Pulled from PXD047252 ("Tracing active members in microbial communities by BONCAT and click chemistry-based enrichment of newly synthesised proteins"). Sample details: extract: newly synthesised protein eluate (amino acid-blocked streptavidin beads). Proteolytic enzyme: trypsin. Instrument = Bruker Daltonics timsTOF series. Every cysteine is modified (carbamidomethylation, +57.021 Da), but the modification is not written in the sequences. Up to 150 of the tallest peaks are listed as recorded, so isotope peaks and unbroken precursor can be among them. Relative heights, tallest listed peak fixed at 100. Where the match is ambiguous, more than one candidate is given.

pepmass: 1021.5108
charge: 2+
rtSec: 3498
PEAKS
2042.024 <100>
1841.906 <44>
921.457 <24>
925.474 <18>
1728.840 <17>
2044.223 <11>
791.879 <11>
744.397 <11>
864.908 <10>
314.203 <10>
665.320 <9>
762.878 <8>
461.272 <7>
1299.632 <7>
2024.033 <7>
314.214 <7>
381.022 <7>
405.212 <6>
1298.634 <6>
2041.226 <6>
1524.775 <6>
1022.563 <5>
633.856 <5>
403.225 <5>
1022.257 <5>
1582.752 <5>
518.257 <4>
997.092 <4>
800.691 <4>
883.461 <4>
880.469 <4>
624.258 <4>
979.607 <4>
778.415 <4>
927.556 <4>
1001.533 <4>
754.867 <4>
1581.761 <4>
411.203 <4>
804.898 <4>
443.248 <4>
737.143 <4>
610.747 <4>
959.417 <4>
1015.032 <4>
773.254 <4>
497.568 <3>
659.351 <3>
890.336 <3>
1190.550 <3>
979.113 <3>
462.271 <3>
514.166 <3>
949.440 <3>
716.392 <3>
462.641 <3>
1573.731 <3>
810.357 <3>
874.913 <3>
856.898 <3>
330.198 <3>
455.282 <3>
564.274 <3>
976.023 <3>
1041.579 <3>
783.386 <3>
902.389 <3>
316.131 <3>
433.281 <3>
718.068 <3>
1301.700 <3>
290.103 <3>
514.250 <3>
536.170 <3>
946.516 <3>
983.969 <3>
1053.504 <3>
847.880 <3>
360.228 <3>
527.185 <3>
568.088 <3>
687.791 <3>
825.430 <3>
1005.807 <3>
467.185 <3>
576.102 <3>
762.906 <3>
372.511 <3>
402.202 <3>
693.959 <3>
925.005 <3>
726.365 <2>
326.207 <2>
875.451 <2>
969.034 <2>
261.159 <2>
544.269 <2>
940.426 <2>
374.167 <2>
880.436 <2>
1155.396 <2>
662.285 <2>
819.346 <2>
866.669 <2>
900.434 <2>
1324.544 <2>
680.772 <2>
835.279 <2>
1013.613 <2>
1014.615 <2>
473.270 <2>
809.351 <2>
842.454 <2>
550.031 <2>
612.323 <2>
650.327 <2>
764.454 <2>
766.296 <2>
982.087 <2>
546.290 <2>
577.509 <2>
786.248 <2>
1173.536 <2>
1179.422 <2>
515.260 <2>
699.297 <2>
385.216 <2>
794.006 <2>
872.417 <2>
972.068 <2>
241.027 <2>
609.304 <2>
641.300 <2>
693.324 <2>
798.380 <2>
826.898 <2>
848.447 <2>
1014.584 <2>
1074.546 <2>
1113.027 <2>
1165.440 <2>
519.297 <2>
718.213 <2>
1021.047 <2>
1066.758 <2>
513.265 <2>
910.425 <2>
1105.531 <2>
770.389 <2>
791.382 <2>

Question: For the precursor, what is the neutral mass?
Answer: Take the m/z, subtract 1.00728, multiply what remains by 2, and you get 2041.007 Da.

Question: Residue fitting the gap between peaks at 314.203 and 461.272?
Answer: Peak-to-peak difference 147.069; matches phenylalanine (F), residue mass 147.068.

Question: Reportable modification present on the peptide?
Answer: No reportable modification.

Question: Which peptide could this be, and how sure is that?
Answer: TVLFGPEPEFFLFDDIR
How sure: 99%
Not ruled out: none

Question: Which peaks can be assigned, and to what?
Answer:
b(3)	314.203
internal VLF	360.228
internal PEF	374.167
y(3)-H2O	385.216
y(3)	403.225
a(4)	433.281
b(4)	461.272
y(4)	518.257
y(10)-NH3++	641.300
y(5)	665.320
a(7)	716.392
b(7)	744.397
y(12)++	762.878
y(6)	778.415
y(13)++	791.382
y(14)++	864.908
y(15)++	921.457
y(7)	925.474
y(10)	1298.634
y(10) isotope	1299.632
b(13)	1524.775
y(13)	1581.761
y(13) isotope	1582.752
y(14)	1728.840
y(15)	1841.906
precursor	2042.024

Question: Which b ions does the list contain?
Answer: b3, b4, b7 and b13.

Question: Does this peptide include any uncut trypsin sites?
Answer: No.